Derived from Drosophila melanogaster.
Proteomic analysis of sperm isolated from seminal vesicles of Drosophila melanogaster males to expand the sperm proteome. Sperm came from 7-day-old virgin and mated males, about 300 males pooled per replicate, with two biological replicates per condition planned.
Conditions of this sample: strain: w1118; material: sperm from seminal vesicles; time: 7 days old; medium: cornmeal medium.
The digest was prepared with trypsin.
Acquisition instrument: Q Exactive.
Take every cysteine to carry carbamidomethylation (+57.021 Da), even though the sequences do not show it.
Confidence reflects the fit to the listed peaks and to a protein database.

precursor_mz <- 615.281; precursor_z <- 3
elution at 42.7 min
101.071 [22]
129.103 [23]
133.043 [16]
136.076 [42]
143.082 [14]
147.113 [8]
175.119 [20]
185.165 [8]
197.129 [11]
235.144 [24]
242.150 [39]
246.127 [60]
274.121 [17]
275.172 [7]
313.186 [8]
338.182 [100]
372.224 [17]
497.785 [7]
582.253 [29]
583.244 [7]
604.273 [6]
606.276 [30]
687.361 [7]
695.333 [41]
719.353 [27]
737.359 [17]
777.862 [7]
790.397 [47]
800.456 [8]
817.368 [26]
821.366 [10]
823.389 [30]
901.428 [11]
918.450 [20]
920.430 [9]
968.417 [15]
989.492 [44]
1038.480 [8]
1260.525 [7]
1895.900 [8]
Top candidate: CIM[+15.9949]KEQSQQLEDYR - 99%
Mods: oxidation on M3; Monoisotopic mass: 1842.8240 Da; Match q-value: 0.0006
What each peak is: {"175.119": "y1", "338.182": "y2", "582.253": "y4", "695.333": "y5", "823.389": "y6", "1038.480": "y8", "274.121": "b2", "133.043": "a1", "246.127": "a2", "101.071": "immonium Q", "136.076": "immonium Y"}
Further peaks fit a co-eluting peptide: AAVAQAISEDAGK [z=2] - b2 143.082, y1 147.113, b3 242.150, y3 275.172, b4 313.186, y7 719.353, y8 790.397, y9 918.450, y10 989.492